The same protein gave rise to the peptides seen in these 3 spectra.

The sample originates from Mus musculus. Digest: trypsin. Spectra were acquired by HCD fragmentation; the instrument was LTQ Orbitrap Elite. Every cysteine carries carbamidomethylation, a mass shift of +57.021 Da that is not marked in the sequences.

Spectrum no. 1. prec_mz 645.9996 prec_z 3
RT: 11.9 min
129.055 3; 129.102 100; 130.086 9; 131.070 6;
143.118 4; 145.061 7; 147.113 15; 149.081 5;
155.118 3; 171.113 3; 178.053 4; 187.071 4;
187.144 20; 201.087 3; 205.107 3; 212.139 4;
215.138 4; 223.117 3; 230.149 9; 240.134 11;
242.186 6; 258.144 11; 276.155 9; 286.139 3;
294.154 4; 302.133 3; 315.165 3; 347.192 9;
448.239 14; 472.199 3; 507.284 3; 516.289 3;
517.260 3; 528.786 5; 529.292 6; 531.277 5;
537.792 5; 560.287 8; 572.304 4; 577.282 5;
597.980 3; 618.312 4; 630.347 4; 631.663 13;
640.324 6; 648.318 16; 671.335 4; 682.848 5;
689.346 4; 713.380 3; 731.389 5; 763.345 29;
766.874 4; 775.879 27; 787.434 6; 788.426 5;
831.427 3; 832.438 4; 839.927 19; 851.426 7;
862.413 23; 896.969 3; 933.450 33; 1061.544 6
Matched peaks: 147.113 (y1), 276.155 (y2), 347.192 (y3), 448.239 (y4), 577.282 (y5), 648.318 (y6), 763.345 (y7), 862.413 (y8), 933.450 (y9), 1061.544 (y10), 531.277 (y10++), 682.848 (y13++), 775.879 (y15++), 839.927 (y16++), 560.287 (y16+++), 597.980 (y17+++), 145.061 (b1), 258.144 (b2), 572.304 (b5), 537.792 (b10++), 129.102 (y1-H2O), 130.086 (y1-NH3), 766.874 (y15-H2O++), 240.134 (b2-H2O), 528.786 (b10-H2O++), 230.149 (a2), 640.324 (prec-NH3+++), 143.118 (internal AV-CO), 171.113 (internal AV), 187.071 (internal GE), 201.087 (internal AE), 242.186 (internal LK), 286.139 (internal AVD), 302.133 (internal AET), 315.165 (internal KGE)
Shortlist: {"(+43.01)-TLKGETTTKAVDAETAEK": "85%", "none of these": "15%"}

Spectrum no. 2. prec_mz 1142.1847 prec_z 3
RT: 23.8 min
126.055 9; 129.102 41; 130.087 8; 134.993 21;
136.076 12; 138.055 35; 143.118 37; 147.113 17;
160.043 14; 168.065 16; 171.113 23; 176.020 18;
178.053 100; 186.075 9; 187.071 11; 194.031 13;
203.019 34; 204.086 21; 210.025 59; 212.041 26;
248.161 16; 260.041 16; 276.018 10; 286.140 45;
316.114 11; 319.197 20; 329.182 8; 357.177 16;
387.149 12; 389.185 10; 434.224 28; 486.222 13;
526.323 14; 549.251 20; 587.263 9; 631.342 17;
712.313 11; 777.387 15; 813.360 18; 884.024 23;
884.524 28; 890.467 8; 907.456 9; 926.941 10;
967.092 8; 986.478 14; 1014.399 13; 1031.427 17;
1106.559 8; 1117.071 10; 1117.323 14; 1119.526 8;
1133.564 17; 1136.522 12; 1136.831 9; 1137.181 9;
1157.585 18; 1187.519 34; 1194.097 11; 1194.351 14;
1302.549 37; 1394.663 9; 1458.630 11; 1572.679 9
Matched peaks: 147.113 (y1), 248.161 (y2), 319.197 (y3), 434.224 (y4), 549.251 (y5), 712.313 (y6), 813.360 (y7), 1031.427 (y8), 1187.519 (y10), 1302.549 (y11), 1458.630 (y13), 1572.679 (y14), 171.113 (b2), 286.140 (b3), 357.177 (b4), 486.222 (b5), 587.263 (b6), 986.478 (b10), 926.941 (b17++), 1119.526 (b21++), 129.102 (y1-H2O), 130.087 (y1-NH3), 1014.399 (y8-NH3), 143.118 (a2), 329.182 (a4), 1136.522 (prec-NH3+++), 316.114 (internal DAE), 136.076 (imm(Y))
Shortlist: {"AVDAETAEKAFKQYANDNGVDGVW(+31.99)TYDDATK": "90%"}

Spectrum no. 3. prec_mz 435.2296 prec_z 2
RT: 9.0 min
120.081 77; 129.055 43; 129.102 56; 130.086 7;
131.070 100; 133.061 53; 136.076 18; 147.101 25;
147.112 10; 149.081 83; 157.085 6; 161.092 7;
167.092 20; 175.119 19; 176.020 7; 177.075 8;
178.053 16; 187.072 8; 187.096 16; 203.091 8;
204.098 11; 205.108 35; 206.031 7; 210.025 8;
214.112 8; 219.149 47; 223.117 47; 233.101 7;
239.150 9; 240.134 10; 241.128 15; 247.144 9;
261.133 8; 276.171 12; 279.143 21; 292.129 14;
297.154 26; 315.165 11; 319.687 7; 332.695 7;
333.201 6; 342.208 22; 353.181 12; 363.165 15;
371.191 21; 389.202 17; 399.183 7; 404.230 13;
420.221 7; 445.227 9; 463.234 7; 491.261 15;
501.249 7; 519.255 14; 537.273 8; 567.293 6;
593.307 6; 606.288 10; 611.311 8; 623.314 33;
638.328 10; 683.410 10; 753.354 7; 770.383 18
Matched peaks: 133.061 (y1), 204.098 (y2), 623.314 (y5), 770.383 (y6), 247.144 (b2), 187.072 (y2-NH3), 606.288 (y5-NH3), 753.354 (y6-NH3), 219.149 (a2), 363.165 (internal QYA), 404.230 (internal FKQ), 420.221 (internal KQY), 491.261 (internal KQYA), 567.293 (internal FKQY), 120.081 (imm(F)), 136.076 (imm(Y))
Shortlist: {"VFKQYAN": "90%"}

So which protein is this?
Immunoglobulin G-binding protein G (spg, P06654, Streptococcus sp.).

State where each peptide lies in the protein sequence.
VFKQYAN (255-261), TLKGETTTKAVDAETAEK (307-324), AVDAETAEKAFKQYANDNGVDGVWTYDDATK (316-346).

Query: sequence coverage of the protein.
The peptides cover 47 of the 448 residues, i.e. 10%.